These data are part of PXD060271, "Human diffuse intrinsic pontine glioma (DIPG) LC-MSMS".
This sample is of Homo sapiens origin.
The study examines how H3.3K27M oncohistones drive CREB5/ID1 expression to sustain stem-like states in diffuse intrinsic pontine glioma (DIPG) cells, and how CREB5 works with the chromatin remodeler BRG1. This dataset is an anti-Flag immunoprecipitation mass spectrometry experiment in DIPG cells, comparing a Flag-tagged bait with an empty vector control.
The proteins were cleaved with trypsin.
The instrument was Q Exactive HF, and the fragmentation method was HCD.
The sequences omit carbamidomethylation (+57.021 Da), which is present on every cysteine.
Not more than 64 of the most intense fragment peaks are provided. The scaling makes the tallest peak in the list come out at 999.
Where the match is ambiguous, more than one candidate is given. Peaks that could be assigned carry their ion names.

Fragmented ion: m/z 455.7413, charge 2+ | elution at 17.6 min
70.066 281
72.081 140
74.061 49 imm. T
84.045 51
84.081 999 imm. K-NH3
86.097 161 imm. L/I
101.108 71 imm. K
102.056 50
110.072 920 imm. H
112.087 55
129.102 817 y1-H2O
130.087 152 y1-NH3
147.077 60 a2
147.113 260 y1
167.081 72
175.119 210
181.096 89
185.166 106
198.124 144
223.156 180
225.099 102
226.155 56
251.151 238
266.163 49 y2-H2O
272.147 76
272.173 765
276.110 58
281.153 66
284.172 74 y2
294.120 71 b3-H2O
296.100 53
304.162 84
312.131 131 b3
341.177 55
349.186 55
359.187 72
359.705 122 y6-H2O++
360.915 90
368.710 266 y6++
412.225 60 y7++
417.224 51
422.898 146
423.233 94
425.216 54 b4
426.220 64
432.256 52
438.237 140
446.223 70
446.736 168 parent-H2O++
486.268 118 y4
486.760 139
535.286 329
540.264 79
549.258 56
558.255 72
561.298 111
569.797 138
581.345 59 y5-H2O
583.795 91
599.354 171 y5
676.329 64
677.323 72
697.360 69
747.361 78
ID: SSHLTTHK 50% or SSHITTHK 50%
The sequence fits with Ile and with Leu.
Neutral mass: 909.468 Da